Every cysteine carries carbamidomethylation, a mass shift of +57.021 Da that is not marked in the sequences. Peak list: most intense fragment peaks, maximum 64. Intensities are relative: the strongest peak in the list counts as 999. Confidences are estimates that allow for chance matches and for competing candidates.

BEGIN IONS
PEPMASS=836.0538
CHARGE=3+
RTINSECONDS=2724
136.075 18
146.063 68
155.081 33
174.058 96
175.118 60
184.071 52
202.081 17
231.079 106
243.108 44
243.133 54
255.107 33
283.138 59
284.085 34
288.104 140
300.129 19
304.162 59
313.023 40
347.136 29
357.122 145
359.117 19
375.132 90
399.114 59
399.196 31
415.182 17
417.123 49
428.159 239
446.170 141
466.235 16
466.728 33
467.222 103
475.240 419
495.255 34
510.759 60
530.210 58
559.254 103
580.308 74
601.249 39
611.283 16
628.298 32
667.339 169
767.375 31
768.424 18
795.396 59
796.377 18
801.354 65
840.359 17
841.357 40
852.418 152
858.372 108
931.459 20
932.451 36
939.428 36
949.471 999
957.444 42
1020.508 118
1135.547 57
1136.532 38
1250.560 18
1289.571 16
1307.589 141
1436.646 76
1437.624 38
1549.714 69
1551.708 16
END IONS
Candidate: (+42.01)-MGGSALNQGVLEGDDAPGQSLYER
Estimated confidence: 0.99
Elemental formula: C104H164N30O40S
Calculated mass: 2505.1442 Da
Precursor mass error: -1.8 ppm
Bond coverage: 20 of 23
Protein: Inactive peptidyl-prolyl cis-trans isomerase FKBP6 (FKBP6, O75344)
Taxon: Homo sapiens
Peak assignments: [(175.118, "y1 +R"), (304.162, "y2 +E"), (467.222, "y3 +Y"), (580.308, "y4 +L"), (667.339, "y5 +S"), (795.396, "y6 +Q"), (852.418, "y7 +G"), (949.471, "y8 +P"), (475.240, "y8^2"), (1020.508, "y9 +A"), (510.759, "y9^2"), (1250.560, "y11 +DD"), (1307.589, "y12 +G"), (1549.714, "y14 +LE"), (174.058, "b1 +(+42.01)-M"), (231.079, "b2 +G"), (288.104, "b3 +G"), (375.132, "b4 +S"), (446.170, "b5 +A"), (559.254, "b6 +L"), (801.354, "b8 +NQ"), (858.372, "b9 +G"), (957.444, "b10 +V"), (931.459, "y8-18"), (932.451, "y8-17"), (466.235, "y8-18^2"), (466.728, "y8-17^2"), (1289.571, "y12-18"), (357.122, "b4-18"), (428.159, "b5-18"), (840.359, "b9-18"), (841.357, "b9-17"), (939.428, "b10-18"), (146.063, "a1"), (347.136, "a4"), (155.081, "internal-PG"), (184.071, "internal-GGS-18"), (202.081, "internal-GGS"), (243.108, "internal-NQ"), (243.133, "internal-LE"), (283.138, "internal-PGQ"), (300.129, "internal-NQG"), (359.117, "internal-GDDA"), (399.196, "internal-NQGV"), (415.182, "internal-LEGD"), (417.123, "internal-EGDD"), (136.075, "immonium Y")]

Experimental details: The sample analysed here came from Homo sapiens. Protease: trypsin. Fragmentation was carried out by HCD.